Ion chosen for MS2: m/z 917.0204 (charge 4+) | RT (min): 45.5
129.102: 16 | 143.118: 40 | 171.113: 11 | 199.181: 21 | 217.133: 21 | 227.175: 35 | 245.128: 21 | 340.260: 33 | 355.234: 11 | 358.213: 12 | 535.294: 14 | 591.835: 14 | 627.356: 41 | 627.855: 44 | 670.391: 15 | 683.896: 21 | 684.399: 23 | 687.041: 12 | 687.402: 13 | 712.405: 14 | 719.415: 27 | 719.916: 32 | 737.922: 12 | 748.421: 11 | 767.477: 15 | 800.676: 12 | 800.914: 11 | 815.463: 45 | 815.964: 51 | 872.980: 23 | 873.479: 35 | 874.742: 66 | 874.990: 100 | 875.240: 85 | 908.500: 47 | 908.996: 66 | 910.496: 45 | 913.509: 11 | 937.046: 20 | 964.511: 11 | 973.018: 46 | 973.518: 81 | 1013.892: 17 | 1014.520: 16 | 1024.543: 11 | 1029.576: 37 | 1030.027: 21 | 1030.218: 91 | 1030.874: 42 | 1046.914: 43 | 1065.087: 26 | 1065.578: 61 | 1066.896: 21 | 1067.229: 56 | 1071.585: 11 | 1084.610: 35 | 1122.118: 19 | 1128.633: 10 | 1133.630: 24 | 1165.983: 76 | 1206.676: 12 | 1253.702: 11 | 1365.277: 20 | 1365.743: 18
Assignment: GIPFIVNNRIDLALALEADGVHIGQRDLPVPSVR
Match probability: 90%
Monoisotopic mass: 3664.0213 Da | Precursor error: +8.5 ppm | Cleavages seen: 9 of 33 | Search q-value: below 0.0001 | Order taken from the database: G1-I2, P3-A13, G20-D27, L28-R34
What each peak is:
| m/z | ion |
|---|---|
| 143.118 | a2 |
| 171.113 | b2 |
| 712.405 | b13++ |
| 767.477 | y7 |
| 815.463 | y15++ |
| 815.964 | y15++ isotope |
| 872.980 | y16++ |
| 873.479 | y16++ isotope |
| 908.500 | y17++ |
| 908.996 | y17++ isotope |
| 964.511 | y18-NH3++ |
| 973.018 | y18++ |
| 973.518 | y18++ isotope |
| 1029.576 | y19++ |
| 1065.087 | y20++ |
| 1206.676 | y11-NH3 |

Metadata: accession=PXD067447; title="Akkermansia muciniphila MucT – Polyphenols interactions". Species sampled: Akkermansia muciniphila ATCC BAA-835. The sample: strain: MucT (ATCC BAA-835); material: cells; medium: basal medium; treatment: vehicle control; time: 12 h. The protease here was trypsin. Data were collected with HCD fragmentation on Orbitrap Exploris 480.